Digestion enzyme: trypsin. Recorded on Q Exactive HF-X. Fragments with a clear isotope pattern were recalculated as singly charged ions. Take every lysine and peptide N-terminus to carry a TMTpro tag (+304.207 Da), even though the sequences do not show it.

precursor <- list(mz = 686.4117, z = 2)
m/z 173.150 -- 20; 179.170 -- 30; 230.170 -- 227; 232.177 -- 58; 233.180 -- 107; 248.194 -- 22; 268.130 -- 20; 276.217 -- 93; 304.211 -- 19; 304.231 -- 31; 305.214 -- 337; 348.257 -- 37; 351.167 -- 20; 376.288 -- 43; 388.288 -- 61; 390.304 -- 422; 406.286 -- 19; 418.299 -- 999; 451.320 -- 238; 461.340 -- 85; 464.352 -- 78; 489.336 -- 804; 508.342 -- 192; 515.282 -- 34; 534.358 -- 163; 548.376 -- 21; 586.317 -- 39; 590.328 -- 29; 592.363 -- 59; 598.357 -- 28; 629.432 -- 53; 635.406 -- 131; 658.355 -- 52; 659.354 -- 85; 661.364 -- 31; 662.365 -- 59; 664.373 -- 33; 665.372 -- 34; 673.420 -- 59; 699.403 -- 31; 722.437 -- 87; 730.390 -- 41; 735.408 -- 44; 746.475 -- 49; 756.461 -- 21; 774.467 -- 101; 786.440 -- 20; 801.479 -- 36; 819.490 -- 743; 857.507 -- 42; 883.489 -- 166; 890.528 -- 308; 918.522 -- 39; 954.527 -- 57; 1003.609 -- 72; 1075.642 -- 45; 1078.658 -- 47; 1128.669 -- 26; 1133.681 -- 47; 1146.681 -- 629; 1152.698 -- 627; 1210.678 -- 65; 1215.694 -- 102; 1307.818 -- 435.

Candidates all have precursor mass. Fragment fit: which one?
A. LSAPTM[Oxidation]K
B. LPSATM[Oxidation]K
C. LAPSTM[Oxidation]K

(C)
The counts of b and y ions that match are 7 for A, 7 for B and 10 for C.

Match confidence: almost certain
Peak assignments:
* 451.320 = y1
* 598.357 = y2
* 699.403 = y3
* 786.440 = y4
* 883.489 = y5
* 954.527 = y6
* 418.299 = b1
* 489.336 = b2
* 673.420 = b4
* 774.467 = b5
* 534.358 = y2-CH4SO
* 635.406 = y3-CH4SO
* 722.437 = y4-CH4SO
* 819.490 = y5-CH4SO
* 890.528 = y6-CH4SO
* 756.461 = b5-H2O
* 857.507 = b6-CH4SO
* 390.304 = a1
* 461.340 = a2
* 746.475 = a5
* 305.214 = tag ion